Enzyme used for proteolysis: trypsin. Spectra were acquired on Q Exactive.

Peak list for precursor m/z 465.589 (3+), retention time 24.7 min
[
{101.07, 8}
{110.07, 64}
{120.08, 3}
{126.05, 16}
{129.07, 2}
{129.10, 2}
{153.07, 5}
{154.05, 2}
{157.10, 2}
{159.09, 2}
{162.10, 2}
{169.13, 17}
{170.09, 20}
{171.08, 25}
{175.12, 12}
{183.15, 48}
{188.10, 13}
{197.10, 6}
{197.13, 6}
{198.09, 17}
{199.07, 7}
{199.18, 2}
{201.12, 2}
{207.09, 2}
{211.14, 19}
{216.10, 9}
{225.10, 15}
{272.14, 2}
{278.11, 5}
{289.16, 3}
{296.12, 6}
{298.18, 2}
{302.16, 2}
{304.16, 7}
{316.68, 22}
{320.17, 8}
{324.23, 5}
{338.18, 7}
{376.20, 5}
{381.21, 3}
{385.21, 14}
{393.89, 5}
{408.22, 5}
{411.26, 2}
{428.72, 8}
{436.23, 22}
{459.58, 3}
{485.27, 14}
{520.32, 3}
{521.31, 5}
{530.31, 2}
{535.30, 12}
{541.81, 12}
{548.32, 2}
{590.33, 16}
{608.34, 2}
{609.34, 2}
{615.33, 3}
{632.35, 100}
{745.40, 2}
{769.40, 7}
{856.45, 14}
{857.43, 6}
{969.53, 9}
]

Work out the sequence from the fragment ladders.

The precursor m/z of 465.589 at charge 3+ translates to a neutral mass of 1393.745 Da.

From the C-terminus, the y series, with water plus one proton (19.018) as its origin:
y1 175.12: +156.10 = R
y2 289.16: +114.04 = N
y3 436.23: +147.07 = F
y4 535.30: +99.07 = V
y5 632.35: +97.05 = P
y6 769.40: +137.05 = H
y7 856.45: +87.05 = S
y8 969.53: +113.08 = L/I
How far from the last y ion to MH+? 425.22 = an unassigned stretch

What the steps support is <gap 425.22>LSHPVFNR; they leave the rest open. L stands for leucine or isoleucine, which have the same mass.

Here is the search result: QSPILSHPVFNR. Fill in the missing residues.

QSPI weighs 425.227, for the gap of 425.22.
Its calculated mass is 1393.747 Da, and the precursor gives 1393.745.

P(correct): 0.99
Fragment ions: 101.07 -> a1+; 110.07 -> imm(H); 120.08 -> imm(F); 169.13 -> internal PV-CO; 175.12 -> y1+; 183.15 -> internal PI-CO; 188.10 -> a2+; 197.10 -> internal SH-CO; 197.13 -> internal PV; 198.09 -> b2-H2O+; 199.07 -> b2-NH3+; 201.12 -> internal LS; 207.09 -> internal SH-H2O; 211.14 -> internal PI; 216.10 -> b2+; 225.10 -> internal SH; 272.14 -> y2-NH3+; 289.16 -> y2+; 296.12 -> b3-NH3+; 298.18 -> internal SPI; 316.68 -> y5++; 320.17 -> internal LSH-H2O; 324.23 -> internal PIL; 338.18 -> internal LSH; 385.21 -> y6++; 393.89 -> y10+++; 408.22 -> b4-H2O+; 411.26 -> internal SPIL; 428.72 -> y7++; 436.23 -> y3+; 459.58 -> prec-H2O+++; 485.27 -> y8++; 521.31 -> b5-H2O+; 535.30 -> y4+; 541.81 -> y9++; 548.32 -> internal PILSH; 590.33 -> y10++; 608.34 -> b6-H2O+; 615.33 -> y5-NH3+; 632.35 -> y5+; 745.40 -> b7-H2O+; 769.40 -> y6+; 856.45 -> y7+; 969.53 -> y8+